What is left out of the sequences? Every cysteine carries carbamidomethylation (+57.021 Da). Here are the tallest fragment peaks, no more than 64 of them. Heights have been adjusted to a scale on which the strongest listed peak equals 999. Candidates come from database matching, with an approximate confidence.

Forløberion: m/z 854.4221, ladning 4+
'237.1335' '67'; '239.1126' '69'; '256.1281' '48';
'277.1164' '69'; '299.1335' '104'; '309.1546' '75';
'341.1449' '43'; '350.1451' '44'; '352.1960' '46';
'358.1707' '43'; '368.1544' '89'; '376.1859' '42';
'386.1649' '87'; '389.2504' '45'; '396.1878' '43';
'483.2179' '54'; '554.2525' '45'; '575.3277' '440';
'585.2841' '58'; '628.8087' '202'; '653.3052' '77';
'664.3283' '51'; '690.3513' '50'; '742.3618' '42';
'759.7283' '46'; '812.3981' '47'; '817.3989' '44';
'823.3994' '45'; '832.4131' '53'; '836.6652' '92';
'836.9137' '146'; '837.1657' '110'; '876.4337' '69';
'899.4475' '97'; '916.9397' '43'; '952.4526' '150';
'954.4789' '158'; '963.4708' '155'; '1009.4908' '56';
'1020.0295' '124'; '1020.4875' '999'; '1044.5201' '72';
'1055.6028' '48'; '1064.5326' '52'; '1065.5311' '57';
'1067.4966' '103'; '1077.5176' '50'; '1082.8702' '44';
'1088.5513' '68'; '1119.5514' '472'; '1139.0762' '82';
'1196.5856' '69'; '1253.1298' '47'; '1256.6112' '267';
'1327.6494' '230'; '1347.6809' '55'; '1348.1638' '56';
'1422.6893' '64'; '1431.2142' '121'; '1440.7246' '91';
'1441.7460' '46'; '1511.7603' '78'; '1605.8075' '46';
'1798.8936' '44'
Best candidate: APPNSSPASTLDTHLQSAQALAHVGSWDWTIR
Probability correct: 0.99
PTMs: none | Theoretical neutral mass: 3413.6753 Da | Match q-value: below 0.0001 | Neutral mass: 3413.659 Da | Order taken from the database: P3-S6, P7-T10, L15-Q16, S17-Q19, T30-R32
Interpreted peaks:
* 389.25 = y3
* 575.33 = y4
* 690.35 = y5
* 876.43 = y6
* 963.47 = y7
* 1020.49 = y8
* 1119.55 = y9
* 1256.61 = y10
* 628.81 = y10^2
* 1327.65 = y11
* 664.33 = y11^2
* 1440.72 = y12
* 1511.76 = y13
* 899.45 = y16^2
* 1020.03 = y18^2
* 1088.55 = y19^2
* 1139.08 = y20^2
* 759.73 = y20^3
* 1196.59 = y21^2
* 1253.13 = y22^2
* 1431.21 = y26^2
* 954.48 = y26^3
* 1082.87 = y30^3
* 812.40 = y30^4
* 836.67 = y31^4
* 554.25 = b6
* 952.45 = b19^2
* 1044.52 = b21^2
* 1009.49 = b29^3
* 1422.69 = y26-NH3^2
* 237.13 = int. HV
* 239.11 = int. TH
* 256.13 = int. SPA
* 299.13 = int. PNS
* 309.15 = int. PPN
* 352.20 = int. THL
* 358.17 = int. SAQA
* 386.16 = int. PNSS
* 396.19 = int. PPNS
* 483.22 = int. PPNSS
* 585.28 = int. PASTLD
* 836.91 = y31^4+i
* 837.17 = y31^4+2i

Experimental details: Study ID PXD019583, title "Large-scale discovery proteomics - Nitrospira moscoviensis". Sampled organism(s): Nitrospira moscoviensis. Conditions of this sample: run type: fraction series; strain: M-1; genome: NZ_CP011801.1; material: cells; medium: NOB mineral salts medium with nitrite; setting: membrane bioreactor, steady state; extract: soluble protein fraction, high pH reversed-phase fractionated; fraction: high pH fraction 8. Protease: trypsin. Instrument = Q Exactive.